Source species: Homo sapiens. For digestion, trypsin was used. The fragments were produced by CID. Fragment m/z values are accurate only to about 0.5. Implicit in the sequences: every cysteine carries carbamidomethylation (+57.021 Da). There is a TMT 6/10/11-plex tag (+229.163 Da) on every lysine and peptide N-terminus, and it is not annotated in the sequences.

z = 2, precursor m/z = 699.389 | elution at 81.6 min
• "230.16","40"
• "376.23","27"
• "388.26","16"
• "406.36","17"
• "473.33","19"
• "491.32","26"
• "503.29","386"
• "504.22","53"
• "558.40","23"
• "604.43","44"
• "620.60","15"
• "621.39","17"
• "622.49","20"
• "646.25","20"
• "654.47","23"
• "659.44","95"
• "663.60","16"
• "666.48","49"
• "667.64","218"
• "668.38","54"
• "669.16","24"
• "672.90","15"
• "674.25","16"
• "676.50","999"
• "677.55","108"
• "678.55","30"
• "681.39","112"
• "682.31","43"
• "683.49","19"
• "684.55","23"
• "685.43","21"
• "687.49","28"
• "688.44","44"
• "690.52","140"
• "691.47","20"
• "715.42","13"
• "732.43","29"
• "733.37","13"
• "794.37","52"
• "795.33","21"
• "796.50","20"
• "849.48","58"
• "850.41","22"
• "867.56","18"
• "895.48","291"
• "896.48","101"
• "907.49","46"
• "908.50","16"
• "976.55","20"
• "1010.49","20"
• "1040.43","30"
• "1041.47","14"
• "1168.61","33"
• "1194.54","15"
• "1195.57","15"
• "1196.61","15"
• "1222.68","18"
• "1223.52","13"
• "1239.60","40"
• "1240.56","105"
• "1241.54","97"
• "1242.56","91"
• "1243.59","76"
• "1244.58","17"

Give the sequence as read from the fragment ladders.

The precursor at m/z 699.389 with charge 2+ has a neutral mass of 1396.763 Da.

y series read C-terminus first; origin at water plus a proton (19.018):
y1 376.23: +357.21 = K(+229.16)
y2 491.32: +115.09 = perhaps D
y3 604.43: +113.11 = L/I
y4 732.43: +128.00 = Q
y5 895.48: +163.05 = Y
Going from the last y ion to the whole peptide (MH+): 502.29 = possibly C(+57.02) + L/I, or S + W, after taking off the terminal +229.16 (order not shown)

b series, N-terminal residue first, counted from a proton (1.007):
b ion 503.29: +502.28 = possibly C(+57.02) + L/I, or S + W, after taking off the terminal +229.16 (order not shown)
b ion 666.48: +163.19 = Y
b ion 794.37: +127.89 = Q
b ion 907.49: +113.12 = L/I
From the end of the b ladder to the whole peptide (MH+, less water): 472.27 = possibly D + K(+229.16) (order not shown)

Sequence with mass gaps: [gap 502.28]YQL[gap 115.09]K. Leu and Ile weigh the same, so both are written L.

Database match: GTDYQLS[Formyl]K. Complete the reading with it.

502.28: [TMT6plex]-GTD, 502.259 by calculation
115.09: S[Formyl], 115.027 by calculation
Peptide mass: 1396.760 Da (calculated).

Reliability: probable, 90%
Ions assigned: 376.23 [y1] | 491.32 [y2] | 604.43 [y3] | 732.43 [y4] | 895.48 [y5] | 503.29 [b3] | 666.48 [b4] | 794.37 [b5] | 907.49 [b6] | 690.52 [p-H2O++] | 504.22 [b3 isotope] | 733.37 [y4 isotope] | 795.33 [b5 isotope] | 896.48 [y5 isotope] | 908.50 [b6 isotope]